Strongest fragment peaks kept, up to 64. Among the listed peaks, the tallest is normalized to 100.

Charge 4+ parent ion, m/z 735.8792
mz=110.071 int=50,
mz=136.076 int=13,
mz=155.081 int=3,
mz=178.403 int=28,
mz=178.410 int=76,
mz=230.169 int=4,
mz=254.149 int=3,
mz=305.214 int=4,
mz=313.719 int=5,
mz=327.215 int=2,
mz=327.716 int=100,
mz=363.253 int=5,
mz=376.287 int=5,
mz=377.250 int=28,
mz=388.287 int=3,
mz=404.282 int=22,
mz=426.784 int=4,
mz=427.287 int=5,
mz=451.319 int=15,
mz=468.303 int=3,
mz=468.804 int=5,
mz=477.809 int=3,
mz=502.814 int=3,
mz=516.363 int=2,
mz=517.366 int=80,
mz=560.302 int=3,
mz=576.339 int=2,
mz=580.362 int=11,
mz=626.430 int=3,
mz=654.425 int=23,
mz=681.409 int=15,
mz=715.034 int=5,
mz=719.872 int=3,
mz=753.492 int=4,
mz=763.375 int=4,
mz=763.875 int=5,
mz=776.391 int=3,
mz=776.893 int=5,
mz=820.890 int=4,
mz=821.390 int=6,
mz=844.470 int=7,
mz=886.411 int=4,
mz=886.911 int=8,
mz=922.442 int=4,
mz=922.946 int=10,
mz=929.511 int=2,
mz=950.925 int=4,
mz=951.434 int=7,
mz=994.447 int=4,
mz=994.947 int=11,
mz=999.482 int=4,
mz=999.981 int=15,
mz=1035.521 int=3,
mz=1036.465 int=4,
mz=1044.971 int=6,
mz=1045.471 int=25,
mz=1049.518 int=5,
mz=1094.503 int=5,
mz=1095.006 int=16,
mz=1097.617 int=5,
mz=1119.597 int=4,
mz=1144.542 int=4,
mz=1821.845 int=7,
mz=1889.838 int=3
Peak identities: {"451.319": "y1 +K[TMTpro]", "580.362": "y2 +E", "681.409": "y3 +T", "844.470": "y4 +Y", "1097.617": "y7 +PGV", "763.375": "y10 2+ +NYE[Cation:Na]", "820.890": "y11 2+ +D", "886.411": "y12 2+ +M", "950.925": "y13 2+ +E", "994.447": "y14 2+ +S", "1044.971": "y15 2+ +T", "1094.503": "y16 2+ +V", "404.282": "b1 +[TMTpro]-V", "517.366": "b2 +I", "654.425": "b3 +H", "327.716": "b3 2+", "753.492": "b4 +V", "377.250": "b4 2+", "426.784": "b5 2+ +V", "922.442": "b13 2+", "999.482": "b15 2+ +PG", "1036.465": "y15-NH3 2+", "468.303": "b6-H2O 2+", "576.339": "b8-H2O 2+", "376.287": "a1", "626.430": "a3", "155.081": "int(PG)", "254.149": "int(PGV)", "110.071": "immonium H", "136.076": "immonium Y", "305.214": "cleaved tag", "763.875": "y10 2+ 13C", "821.390": "y11 2+ 13C", "886.911": "y12 2+ 13C", "951.434": "y13 2+ 13C"}
Sequence: [TMTpro]-VIHVVTSEMDNYEPGVYTEK[TMTpro] with a sodium ion in place of a proton (+21.982 Da); the site is not settled
Confidence: probable, 90%
Species: Homo sapiens
Precursor neutral mass: 2939.488 Da

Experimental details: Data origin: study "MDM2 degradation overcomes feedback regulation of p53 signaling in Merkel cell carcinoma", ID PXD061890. The sample is from Homo sapiens. The proteins underwent trypsin digestion. Instrument = Orbitrap Fusion Lumos; fragmentation = HCD.